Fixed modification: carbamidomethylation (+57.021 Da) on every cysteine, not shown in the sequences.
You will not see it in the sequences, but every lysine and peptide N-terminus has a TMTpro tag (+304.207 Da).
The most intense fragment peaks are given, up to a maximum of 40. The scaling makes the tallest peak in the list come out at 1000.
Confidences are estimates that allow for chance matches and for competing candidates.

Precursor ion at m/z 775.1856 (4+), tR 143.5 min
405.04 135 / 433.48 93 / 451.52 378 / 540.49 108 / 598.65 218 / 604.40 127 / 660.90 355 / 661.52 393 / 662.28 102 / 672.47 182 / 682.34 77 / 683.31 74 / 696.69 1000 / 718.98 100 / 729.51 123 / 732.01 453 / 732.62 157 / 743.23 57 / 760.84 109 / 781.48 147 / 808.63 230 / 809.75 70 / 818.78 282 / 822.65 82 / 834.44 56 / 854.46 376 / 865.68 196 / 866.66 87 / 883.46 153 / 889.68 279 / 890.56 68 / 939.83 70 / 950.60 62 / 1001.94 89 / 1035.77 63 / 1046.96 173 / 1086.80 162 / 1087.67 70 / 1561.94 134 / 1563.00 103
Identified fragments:
  451.52 y1
  598.65 y2
  808.63 y4
  405.04 y4²⁺
  865.68 y5
  1035.77 y7
  818.78 y12²⁺
  854.46 y13²⁺
  889.68 y14²⁺
  822.65 b4
  950.60 b5
  540.49 b6²⁺
  604.40 b7²⁺
  660.90 b8²⁺
  696.69 b9²⁺
  732.01 b10²⁺
  1561.94 b11
  781.48 b11²⁺
  433.48 b1 or y5²⁺
  809.75 y4 13C
  866.66 y5 13C
  1563.00 b11 13C
Match: QEIFQEQLAAVPEFQGLGPLFK
How sure: firm
Other possibilities: -
Formula: C133[13C]14H227N29[15N]4O39
Theoretical neutral mass: 3096.7145 Da
Protein: Coatomer subunit gamma-1 (Copg1, Q9QZE5)
Protein positions: 610-631
Taxon: Mus musculus
Order taken from the database: Q1-F4, P12-Q15, G16-L17, P19-L20

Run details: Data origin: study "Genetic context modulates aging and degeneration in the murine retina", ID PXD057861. The analysed material came from Mus musculus. Proteomics part of a multi-omics study of retinal aging across nine genetically diverse mouse strains (C57BL/6J, 129S1/SvImJ, NZO/HlLtJ, WSB/EiJ, CAST/EiJ, PWK/PhJ, NOD/ShiLtJ, A/J, BALB/cJ) at 4, 12 and 18+ months in both sexes. Retinal samples were randomized into TMTpro 16-plex multiplexes with a pooled carrier channel, so each run mixes strains and ages. Sample conditions: material: retina; mixed conditions: nine mouse strains at 4, 12 and 18 months, both sexes, plus pooled carrier channel. enzyme=trypsin. The measurements used Orbitrap Eclipse as the mass spectrometer and CID for fragmentation. Expect fragment mass errors of up to 0.5 m/z.